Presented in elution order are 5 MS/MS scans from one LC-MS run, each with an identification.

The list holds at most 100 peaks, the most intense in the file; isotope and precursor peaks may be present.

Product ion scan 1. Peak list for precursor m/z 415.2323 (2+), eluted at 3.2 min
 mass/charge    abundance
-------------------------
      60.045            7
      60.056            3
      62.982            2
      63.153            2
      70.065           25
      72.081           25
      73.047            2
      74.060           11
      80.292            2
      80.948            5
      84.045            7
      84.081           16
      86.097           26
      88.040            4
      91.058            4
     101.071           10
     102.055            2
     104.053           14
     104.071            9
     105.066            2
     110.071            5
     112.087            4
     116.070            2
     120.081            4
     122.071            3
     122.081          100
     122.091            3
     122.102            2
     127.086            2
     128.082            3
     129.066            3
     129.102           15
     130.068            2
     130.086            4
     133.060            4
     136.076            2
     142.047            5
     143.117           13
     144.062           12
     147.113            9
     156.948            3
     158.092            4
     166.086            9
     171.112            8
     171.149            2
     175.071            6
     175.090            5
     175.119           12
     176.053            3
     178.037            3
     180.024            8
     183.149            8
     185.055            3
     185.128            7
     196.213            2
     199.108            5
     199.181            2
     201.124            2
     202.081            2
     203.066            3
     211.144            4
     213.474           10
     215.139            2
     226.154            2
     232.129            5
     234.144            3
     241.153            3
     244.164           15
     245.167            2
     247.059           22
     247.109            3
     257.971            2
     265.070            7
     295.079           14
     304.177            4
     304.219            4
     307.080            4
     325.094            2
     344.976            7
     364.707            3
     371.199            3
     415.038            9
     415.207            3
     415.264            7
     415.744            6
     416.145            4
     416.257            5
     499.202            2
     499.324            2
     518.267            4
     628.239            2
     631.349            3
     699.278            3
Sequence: TPLFHSK (0.99)
Elemental formula: C39H60N10O10
Calculated mass: 828.4494 Da
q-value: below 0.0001
Marked peaks: immonium L/I = 86.10 | immonium P = 70.07 | immonium K-NH3 = 84.08 | y_1-H2O = 129.10 | a_1 = 74.06 | y_1 = 147.11 | a_2 = 171.11 | immonium S = 60.05 | b_2 = 199.11 | immonium H = 110.07 | immonium F = 120.08 | y_4 = 518.27 | y_1-NH3 = 130.09 | y_6++ = 364.71 | y_5 = 631.35 | y_3 = 371.20 | y_2 = 234.14

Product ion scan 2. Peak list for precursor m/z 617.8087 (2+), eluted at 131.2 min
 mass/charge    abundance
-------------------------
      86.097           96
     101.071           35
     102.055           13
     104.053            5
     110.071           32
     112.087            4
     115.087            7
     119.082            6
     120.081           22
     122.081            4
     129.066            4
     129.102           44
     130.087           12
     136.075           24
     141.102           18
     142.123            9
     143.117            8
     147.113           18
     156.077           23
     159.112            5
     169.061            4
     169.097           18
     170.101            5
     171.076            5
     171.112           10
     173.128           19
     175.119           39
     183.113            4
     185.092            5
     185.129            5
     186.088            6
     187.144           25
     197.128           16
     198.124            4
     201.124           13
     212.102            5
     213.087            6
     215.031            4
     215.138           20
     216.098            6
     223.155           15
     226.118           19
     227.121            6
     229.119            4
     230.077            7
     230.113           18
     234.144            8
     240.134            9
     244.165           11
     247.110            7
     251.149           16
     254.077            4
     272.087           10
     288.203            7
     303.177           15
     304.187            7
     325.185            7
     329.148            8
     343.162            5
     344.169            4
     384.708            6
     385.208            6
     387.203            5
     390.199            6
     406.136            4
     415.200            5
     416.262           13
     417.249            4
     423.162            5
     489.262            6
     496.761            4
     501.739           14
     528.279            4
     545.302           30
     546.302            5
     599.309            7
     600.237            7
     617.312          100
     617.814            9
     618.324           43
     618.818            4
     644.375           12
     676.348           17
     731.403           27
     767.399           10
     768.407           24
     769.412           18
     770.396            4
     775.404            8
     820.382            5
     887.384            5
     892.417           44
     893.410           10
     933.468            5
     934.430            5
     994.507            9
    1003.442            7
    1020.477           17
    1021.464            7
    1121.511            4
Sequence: ITQC[Carboxymethyl]SVEIQR (0.99)
Elemental formula: C50H87N15O19S
Calculated mass: 1233.6023 Da
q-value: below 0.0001
Marked peaks: immonium L/I = 86.10 | y_7 = 892.42 | y_1 = 175.12 | immonium Q = 101.07 | y_4 = 545.30 | y_6 = 731.40 | a_2 = 187.14 | b_2 = 215.14 | y_8 = 1020.48 | b_2-H2O = 197.13 | y_2 = 303.18 | y_8-H2O++ = 501.74 | y_3 = 416.26 | immonium E = 102.06 | y_5 = 644.38 | b_3-H2O = 325.19 | y_8-NH3 = 1003.44 | y_4 iso1 = 546.30 | y_4-NH3 = 528.28 | immonium R-NH3 = 112.09

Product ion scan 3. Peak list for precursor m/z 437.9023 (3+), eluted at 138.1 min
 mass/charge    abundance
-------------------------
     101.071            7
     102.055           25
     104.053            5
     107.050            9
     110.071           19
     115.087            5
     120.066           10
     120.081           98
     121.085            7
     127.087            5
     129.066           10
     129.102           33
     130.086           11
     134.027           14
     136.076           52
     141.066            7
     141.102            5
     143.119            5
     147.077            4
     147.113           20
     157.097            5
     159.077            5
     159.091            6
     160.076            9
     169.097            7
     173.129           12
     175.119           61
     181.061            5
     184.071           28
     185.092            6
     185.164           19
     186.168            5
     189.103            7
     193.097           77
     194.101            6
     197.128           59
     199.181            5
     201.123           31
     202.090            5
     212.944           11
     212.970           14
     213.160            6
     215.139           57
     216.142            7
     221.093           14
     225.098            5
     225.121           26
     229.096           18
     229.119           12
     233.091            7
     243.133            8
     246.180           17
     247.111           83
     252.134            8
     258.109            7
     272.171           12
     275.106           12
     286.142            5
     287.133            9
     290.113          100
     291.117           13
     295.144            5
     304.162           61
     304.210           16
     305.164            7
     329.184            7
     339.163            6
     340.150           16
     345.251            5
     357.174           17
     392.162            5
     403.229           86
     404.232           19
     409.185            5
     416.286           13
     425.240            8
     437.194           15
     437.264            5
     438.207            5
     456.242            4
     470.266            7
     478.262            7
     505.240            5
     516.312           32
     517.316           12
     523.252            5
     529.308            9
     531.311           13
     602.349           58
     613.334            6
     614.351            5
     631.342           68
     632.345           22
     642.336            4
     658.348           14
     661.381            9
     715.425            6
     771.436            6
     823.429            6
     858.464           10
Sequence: QDLPSLEEKPR (0.90)
Elemental formula: C56H94N16O20
Calculated mass: 1310.6830 Da
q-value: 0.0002
Marked peaks: y_1 = 175.12 | immonium E = 102.06 | b_3 = 357.17 | b_3-NH3 = 340.15 | y_5 = 658.35 | y_2 = 272.17 | y_7 = 858.46 | y_4 = 529.31 | a_1 = 101.07 | a_3 = 329.18 | y_8++ = 478.26 | y_6 = 771.44 | b_3-H2O = 339.16 | b_5-H2O = 523.25
Further peaks fit a co-eluting peptide: C[Carboxymethyl]LADAVVK/2 at m/z 438.73, with y_1 = 147.11 | y_2 = 246.18 | b_2 = 275.11 | y_3 = 345.25 | y_4 = 416.29 | y_5 = 531.31 | y_6 = 602.35

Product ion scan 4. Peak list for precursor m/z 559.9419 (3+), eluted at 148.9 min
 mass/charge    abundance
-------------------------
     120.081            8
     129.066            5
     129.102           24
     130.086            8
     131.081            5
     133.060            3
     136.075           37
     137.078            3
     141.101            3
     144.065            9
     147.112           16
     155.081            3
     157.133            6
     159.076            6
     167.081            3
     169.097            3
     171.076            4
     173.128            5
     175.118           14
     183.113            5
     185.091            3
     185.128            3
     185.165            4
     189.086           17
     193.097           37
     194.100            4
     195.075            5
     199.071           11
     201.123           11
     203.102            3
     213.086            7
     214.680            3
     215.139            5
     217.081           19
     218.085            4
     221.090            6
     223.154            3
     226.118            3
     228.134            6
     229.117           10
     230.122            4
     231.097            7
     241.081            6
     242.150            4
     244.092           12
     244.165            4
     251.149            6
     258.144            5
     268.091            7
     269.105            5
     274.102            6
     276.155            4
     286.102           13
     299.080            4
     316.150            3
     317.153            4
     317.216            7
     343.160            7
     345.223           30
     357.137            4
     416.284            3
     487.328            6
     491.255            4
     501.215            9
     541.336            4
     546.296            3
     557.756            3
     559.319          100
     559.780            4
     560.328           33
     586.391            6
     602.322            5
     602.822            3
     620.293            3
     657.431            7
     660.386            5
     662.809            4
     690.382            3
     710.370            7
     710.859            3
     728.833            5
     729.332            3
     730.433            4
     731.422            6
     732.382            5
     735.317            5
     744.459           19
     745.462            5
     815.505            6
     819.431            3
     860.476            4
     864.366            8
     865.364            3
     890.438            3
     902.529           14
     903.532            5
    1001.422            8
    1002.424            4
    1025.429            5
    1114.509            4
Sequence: EESETEIKEDVIEK (0.90)
Elemental formula: C70H116N16O31
Calculated mass: 1676.7992 Da
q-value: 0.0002
Marked peaks: y_1-H2O = 129.10 | y_1 = 147.11 | y_1-NH3 = 130.09 | y_12++ = 710.37 | a_2 = 231.10 | b_2-H2O = 241.08 | y_2-H2O = 258.14 | y_10++ = 602.32 | y_6 = 732.38 | y_2 = 276.16 | y_7 = 860.48 | y_10++ iso1 = 602.82

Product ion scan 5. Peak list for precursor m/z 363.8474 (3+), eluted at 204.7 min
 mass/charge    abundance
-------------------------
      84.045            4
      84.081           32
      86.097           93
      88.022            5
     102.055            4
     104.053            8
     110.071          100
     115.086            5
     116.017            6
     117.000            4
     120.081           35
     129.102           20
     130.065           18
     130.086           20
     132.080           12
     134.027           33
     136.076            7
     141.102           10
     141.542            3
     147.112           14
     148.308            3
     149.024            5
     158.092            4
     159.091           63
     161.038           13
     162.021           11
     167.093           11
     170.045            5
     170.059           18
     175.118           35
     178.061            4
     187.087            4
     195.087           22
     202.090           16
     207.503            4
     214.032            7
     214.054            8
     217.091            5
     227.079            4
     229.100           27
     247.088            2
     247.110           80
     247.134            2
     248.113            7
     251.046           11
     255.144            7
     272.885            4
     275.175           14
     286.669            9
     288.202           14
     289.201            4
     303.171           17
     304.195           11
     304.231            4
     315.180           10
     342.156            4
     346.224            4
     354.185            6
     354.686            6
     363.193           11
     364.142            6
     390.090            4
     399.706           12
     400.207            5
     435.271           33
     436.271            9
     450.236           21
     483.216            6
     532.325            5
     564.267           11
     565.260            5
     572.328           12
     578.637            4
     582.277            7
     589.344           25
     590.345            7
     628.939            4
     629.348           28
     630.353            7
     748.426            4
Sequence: C[Carboxymethyl]IWGHFLR (0.99)
Elemental formula: C51H72N14O11S
Calculated mass: 1088.5226 Da
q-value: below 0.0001
Marked peaks: immonium H = 110.07 | immonium L/I = 86.10 | a_2 = 247.11 | immonium W = 159.09 | immonium F = 120.08 | y_1 = 175.12 | a_1 = 134.03 | y_3 = 435.27 | y_5 = 629.35 | int. GH = 195.09 | y_2 = 288.20 | y_4 = 572.33 | y_6-NH3++ = 399.71 | int. GH-CO = 167.09 | y_5++ = 315.18 | y_4++ = 286.67 | y_3 iso1 = 436.27 | a_2 iso1 = 248.11 | y_5 iso1 = 630.35 | y_6-NH3++ iso1 = 400.21 | int. GHF = 342.16 | y_1-NH3 = 158.09

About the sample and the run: Species in the dataset: Callithrix jacchus and Mus musculus. The study tracks how the protein composition of the postsynaptic density changes during brain development in mice (2 to 12 weeks) and common marmosets (0 to 24 months) using label-free proteomics of purified postsynaptic density fractions. This dataset holds a single marmoset brain run, so it supports no within-dataset comparison. The enzyme used for digestion was trypsin. Run on Q Exactive HF-X, fragmented with HCD.